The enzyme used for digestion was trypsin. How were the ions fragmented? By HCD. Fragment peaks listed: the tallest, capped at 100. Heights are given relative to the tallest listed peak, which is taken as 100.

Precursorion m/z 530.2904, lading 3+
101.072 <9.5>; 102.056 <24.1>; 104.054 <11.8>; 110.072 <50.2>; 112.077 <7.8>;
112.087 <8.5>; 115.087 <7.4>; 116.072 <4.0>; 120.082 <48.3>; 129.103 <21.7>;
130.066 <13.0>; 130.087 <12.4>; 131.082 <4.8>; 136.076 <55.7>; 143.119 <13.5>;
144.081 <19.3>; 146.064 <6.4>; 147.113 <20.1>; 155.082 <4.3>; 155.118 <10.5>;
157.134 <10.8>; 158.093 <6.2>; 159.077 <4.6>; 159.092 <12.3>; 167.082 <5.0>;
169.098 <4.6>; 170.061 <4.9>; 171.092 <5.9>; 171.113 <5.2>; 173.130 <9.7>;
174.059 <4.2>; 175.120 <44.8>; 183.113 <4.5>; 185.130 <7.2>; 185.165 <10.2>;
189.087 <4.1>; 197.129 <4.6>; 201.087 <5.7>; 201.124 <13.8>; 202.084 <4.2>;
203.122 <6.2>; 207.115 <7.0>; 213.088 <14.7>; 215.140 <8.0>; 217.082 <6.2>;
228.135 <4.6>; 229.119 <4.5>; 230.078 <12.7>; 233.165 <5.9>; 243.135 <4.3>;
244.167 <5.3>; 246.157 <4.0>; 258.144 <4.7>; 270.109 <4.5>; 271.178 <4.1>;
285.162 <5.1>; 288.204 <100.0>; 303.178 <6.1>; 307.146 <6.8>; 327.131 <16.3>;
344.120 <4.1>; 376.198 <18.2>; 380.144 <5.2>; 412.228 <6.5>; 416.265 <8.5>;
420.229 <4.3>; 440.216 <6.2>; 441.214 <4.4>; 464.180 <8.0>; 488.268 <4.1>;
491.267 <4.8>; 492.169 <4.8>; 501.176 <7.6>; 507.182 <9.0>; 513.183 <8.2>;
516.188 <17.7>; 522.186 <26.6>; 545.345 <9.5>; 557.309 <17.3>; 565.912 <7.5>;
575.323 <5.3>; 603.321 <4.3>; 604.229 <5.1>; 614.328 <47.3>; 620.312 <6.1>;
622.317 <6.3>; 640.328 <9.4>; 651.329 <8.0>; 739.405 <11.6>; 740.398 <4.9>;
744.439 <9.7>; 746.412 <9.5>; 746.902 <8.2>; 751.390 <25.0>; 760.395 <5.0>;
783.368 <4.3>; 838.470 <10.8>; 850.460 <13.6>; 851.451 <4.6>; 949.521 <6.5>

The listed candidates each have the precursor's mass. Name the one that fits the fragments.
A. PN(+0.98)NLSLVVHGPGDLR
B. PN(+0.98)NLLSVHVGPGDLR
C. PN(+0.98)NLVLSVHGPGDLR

PN(+0.98)NLSLVVHGPGDLR, listed as A. Ion matches (b and y): 18 for A, 15 for B and 16 for C.

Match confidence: very high, 98%
Peaks accounted for:
110.072: Imm-H
112.087: Imm-R-NH3
158.093: y_1-NH3
175.120: y_1
213.088: b_2
270.109: int(PGD)
271.178: y_2-NH3
288.204: y_2
327.131: b_3
376.198: y_7^2
440.216: b_4
488.268: b_9^2
557.309: y_5
575.323: y_11^2
614.328: y_6
622.317: b_6-H2O
640.328: b_6
651.329: b_13^2
739.405: b_7
746.412: y_14^2
751.390: y_7
838.470: b_8
850.460: y_8
949.521: y_9